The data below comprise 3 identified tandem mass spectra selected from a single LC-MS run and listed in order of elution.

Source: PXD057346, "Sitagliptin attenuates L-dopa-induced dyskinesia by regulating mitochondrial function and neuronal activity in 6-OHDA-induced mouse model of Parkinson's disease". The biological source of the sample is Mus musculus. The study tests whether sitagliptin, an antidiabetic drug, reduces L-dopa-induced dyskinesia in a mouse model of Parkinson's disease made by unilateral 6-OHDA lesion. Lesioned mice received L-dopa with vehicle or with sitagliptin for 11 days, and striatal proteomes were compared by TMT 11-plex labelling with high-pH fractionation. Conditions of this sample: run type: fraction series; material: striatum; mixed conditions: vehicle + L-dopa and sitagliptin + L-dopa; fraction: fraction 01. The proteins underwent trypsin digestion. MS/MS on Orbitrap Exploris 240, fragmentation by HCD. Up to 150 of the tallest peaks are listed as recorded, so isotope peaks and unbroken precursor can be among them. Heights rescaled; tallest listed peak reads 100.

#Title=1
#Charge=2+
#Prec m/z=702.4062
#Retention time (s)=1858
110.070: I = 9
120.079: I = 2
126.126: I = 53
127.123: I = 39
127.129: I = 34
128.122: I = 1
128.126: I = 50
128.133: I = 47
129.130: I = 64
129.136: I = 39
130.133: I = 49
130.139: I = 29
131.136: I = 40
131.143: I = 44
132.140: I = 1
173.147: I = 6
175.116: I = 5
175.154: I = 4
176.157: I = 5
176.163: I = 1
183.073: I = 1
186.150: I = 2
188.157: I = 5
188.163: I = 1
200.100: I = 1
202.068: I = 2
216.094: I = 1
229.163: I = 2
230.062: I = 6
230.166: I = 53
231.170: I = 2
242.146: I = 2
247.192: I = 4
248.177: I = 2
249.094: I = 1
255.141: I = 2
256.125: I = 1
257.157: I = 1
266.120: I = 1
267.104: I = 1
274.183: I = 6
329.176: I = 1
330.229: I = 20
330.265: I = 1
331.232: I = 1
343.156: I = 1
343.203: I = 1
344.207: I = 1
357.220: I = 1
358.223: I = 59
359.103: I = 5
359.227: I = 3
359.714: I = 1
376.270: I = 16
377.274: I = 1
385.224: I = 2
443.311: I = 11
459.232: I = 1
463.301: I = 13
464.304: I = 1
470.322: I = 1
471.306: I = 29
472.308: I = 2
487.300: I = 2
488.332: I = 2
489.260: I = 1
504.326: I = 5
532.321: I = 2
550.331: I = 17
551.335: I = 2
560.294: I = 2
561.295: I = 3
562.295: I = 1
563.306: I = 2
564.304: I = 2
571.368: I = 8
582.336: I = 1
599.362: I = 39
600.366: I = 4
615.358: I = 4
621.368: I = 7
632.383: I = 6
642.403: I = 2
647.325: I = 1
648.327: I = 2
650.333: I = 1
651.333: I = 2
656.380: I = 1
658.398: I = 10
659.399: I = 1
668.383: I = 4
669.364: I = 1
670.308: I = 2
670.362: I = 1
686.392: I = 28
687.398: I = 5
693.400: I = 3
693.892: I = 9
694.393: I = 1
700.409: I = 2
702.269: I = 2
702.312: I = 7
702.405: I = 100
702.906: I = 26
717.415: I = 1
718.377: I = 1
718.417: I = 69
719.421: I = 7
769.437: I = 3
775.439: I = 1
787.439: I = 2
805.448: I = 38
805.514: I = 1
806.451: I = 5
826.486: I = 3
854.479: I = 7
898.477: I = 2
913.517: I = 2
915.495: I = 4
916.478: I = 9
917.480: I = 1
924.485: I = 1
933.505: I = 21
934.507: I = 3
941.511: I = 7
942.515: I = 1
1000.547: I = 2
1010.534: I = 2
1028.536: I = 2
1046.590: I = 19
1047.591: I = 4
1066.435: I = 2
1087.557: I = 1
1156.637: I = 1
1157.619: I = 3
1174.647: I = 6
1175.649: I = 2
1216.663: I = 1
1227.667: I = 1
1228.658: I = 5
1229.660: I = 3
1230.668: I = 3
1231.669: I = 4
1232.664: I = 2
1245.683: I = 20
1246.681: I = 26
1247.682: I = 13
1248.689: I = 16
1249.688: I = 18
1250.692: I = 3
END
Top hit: (tmt)-QIQSPASSK(tmt) [high]
Intensity explained: 81%
Identified fragments: 376.27 y1, 463.30 y2, 550.33 y3, 621.37 y4, 718.42 y5, 359.71 y5^2, 805.45 y6, 933.51 y7, 1046.59 y8, 358.22 b1, 471.31 b2, 599.36 b3, 686.39 b4, 854.48 b6, 941.51 b7, 1028.54 b8, 532.32 y3-18, 700.41 y5-18, 787.44 y6-18, 915.50 y7-18, 916.48 y7-17, 582.34 b3-17, 668.38 b4-18, 669.36 b4-17, 924.49 b7-17, 1010.53 b8-18, 330.23 a1, 443.31 a2, 571.37 a3, 658.40 a4, 826.49 a6, 913.52 a7, 1000.55 a8, 693.40 p-18^2, 693.89 p-17^2, 702.41 p^2, 216.09 QS internal, 242.15 IQ internal, 256.13 SPA internal, 329.18 IQS internal, 343.16 SPAS internal, 230.17 whole tag, 126.13 tag reporter, 127.12 tag reporter, 127.13 tag reporter, 128.12 tag reporter, 128.13 tag reporter, 128.13 tag reporter, 129.13 tag reporter, 129.14 tag reporter, 130.13 tag reporter, 130.14 tag reporter, 131.14 tag reporter, 131.14 tag reporter, 132.14 tag reporter iso1, 231.17 whole tag iso1, 331.23 a1 iso1, 359.23 b1 iso1, 377.27 y1 iso1, 464.30 y2 iso1, 472.31 b2 iso1, 551.34 y3 iso1, 600.37 b3 iso1, 659.40 a4 iso1, 687.40 b4 iso1, 694.39 p-17^2 iso1, 702.91 p^2 iso1, 719.42 y5 iso1, 806.45 y6 iso1, 917.48 y7-17 iso1, 934.51 y7 iso1, 942.52 b7 iso1, 1047.59 y8 iso1

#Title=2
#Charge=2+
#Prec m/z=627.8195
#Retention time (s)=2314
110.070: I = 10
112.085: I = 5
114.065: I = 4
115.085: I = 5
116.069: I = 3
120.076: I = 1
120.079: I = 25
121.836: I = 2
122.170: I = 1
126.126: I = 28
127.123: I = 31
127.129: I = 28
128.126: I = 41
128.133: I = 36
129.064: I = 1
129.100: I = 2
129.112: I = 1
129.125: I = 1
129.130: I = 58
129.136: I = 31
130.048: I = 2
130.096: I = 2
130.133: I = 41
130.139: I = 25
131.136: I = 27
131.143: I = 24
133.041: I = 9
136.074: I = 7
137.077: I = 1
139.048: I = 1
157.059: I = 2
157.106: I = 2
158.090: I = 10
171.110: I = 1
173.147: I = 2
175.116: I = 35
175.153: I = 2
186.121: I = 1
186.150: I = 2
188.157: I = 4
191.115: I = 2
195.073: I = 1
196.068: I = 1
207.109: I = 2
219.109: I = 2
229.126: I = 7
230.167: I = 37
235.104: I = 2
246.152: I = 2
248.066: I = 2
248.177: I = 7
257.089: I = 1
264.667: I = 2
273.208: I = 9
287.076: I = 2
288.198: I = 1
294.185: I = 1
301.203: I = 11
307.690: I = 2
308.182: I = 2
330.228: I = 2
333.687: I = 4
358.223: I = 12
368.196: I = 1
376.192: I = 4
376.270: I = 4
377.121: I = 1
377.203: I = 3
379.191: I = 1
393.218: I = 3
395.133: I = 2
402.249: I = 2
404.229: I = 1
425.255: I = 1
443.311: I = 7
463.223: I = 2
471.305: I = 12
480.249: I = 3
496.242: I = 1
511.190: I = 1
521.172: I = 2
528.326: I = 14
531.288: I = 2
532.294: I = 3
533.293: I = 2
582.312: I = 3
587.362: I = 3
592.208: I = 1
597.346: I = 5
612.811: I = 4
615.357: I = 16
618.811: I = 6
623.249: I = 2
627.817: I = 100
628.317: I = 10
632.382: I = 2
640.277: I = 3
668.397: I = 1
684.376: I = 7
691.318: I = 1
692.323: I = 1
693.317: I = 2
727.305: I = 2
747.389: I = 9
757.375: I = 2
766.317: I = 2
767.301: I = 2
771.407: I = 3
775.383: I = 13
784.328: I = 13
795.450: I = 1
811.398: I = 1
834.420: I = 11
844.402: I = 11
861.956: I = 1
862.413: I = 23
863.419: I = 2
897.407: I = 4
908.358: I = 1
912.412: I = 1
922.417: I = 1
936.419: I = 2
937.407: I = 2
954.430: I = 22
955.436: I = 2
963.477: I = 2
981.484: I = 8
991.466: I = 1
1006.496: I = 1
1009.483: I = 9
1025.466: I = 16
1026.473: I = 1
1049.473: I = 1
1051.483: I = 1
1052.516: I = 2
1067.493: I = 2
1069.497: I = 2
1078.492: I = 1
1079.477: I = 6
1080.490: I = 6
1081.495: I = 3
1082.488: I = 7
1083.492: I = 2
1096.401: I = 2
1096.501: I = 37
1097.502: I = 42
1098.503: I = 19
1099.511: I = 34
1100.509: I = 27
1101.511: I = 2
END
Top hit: (tmt)-AGLGSC(cam)SFAR [high]
Intensity explained: 71%
Identified fragments: 175.12 y1, 246.15 y2, 393.22 y3, 480.25 y4, 640.28 y5, 727.31 y6, 784.33 y7, 897.41 y8, 954.43 y9, 301.20 b1, 358.22 b2, 471.31 b3, 528.33 b4, 615.36 b5, 775.38 b6, 862.41 b7, 1009.48 b8, 157.11 y1-18, 158.09 y1-17, 229.13 y2-17, 376.19 y3-17, 463.22 y4-17, 623.25 y5-17, 766.32 y7-18, 767.30 y7-17, 936.42 y9-18, 937.41 y9-17, 597.35 b5-18, 757.38 b6-18, 844.40 b7-18, 991.47 b8-18, 273.21 a1, 330.23 a2, 443.31 a3, 587.36 a5, 747.39 a6, 834.42 a7, 981.48 a8, 618.81 p-18^2, 627.82 p^2, 171.11 GL internal, 191.12 FA-28 internal, 207.11 SF-28 internal, 219.11 FA internal, 235.10 SF internal, 248.07 SC(cam) internal, 377.12 C(cam)SF-18 internal, 395.13 C(cam)SF internal, 112.09 immonium R-17, 120.08 immonium F, 129.11 immonium R, 133.04 immonium C(cam), 230.17 whole tag, 126.13 tag reporter, 127.12 tag reporter, 127.13 tag reporter, 128.13 tag reporter, 128.13 tag reporter, 129.13 tag reporter, 129.13 tag reporter, 129.14 tag reporter, 130.13 tag reporter, 130.14 tag reporter, 131.14 tag reporter, 131.14 tag reporter, 628.32 p^2 iso1, 863.42 b7 iso1, 955.44 y9 iso1

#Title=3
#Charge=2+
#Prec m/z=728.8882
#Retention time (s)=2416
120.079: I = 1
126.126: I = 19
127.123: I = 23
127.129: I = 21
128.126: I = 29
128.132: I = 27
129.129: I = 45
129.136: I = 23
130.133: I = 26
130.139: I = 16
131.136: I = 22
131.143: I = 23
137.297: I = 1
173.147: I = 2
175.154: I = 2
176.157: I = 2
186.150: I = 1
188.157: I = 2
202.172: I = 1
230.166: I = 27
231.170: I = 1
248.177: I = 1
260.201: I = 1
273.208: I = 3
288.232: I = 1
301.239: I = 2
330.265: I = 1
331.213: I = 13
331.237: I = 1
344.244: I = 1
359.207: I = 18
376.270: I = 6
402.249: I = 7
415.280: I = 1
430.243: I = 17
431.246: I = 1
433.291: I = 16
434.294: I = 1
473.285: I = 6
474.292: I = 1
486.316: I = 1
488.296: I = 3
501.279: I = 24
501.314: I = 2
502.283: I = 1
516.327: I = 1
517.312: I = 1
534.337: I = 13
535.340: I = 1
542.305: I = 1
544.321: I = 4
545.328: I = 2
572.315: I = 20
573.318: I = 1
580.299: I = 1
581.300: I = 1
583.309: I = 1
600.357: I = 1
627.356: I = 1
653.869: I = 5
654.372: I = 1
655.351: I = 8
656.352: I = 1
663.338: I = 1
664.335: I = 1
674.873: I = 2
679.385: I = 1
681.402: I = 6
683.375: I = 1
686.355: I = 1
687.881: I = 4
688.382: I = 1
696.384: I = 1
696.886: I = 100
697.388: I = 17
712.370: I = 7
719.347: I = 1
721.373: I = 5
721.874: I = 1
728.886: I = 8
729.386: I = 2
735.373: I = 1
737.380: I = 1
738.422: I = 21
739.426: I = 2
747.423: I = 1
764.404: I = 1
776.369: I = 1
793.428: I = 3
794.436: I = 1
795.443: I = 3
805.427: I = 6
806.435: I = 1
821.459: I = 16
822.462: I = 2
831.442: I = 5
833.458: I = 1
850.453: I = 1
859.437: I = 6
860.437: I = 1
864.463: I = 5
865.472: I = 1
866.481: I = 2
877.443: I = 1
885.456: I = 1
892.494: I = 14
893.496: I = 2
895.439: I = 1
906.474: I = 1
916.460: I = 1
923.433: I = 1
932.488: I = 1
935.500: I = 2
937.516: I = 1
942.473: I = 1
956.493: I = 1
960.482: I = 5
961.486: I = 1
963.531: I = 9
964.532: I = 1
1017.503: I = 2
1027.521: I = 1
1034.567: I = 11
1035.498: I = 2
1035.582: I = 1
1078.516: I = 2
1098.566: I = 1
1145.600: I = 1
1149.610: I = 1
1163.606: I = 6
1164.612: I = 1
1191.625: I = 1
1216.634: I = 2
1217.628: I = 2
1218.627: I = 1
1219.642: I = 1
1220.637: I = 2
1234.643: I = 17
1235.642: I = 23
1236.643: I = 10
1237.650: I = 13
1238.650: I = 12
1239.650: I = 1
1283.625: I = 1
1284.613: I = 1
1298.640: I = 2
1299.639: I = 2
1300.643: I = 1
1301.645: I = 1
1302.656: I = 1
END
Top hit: (tmt)-EAAAM(ox)GFTGK(tmt) [high]
Intensity explained: 78%
Identified fragments: 376.27 y1, 433.29 y2, 534.34 y3, 681.40 y4, 738.42 y5, 885.46 y6, 956.49 y7, 1027.52 y8, 1098.57 y9, 359.21 b1, 430.24 b2, 501.28 b3, 572.32 b4, 719.35 b5, 776.37 b6, 923.43 b7, 415.28 y2-18, 516.33 y3-18, 517.31 y3-17, 821.46 y6-64, 892.49 y7-64, 963.53 y8-64, 1034.57 y9-64, 655.35 b5-64, 712.37 b6-64, 859.44 b7-64, 960.48 b8-64, 1017.50 b9-64, 331.21 a1, 402.25 a2, 473.29 a3, 544.32 a4, 895.44 a7, 696.89 p-64^2, 728.89 p^2, 120.08 immonium F, 230.17 whole tag, 126.13 tag reporter, 127.12 tag reporter, 127.13 tag reporter, 128.13 tag reporter, 128.13 tag reporter, 129.13 tag reporter, 129.14 tag reporter, 130.13 tag reporter, 130.14 tag reporter, 131.14 tag reporter, 131.14 tag reporter, 231.17 whole tag iso1, 431.25 b2 iso1, 434.29 y2 iso1, 474.29 a3 iso1, 502.28 b3 iso1, 535.34 y3 iso1, 545.33 a4 iso1, 573.32 b4 iso1, 656.35 b5-64 iso1, 697.39 p-64^2 iso1, 729.39 p^2 iso1, 739.43 y5 iso1, 822.46 y6-64 iso1, 860.44 b7-64 iso1, 893.50 y7-64 iso1, 961.49 b8-64 iso1, 964.53 y8-64 iso1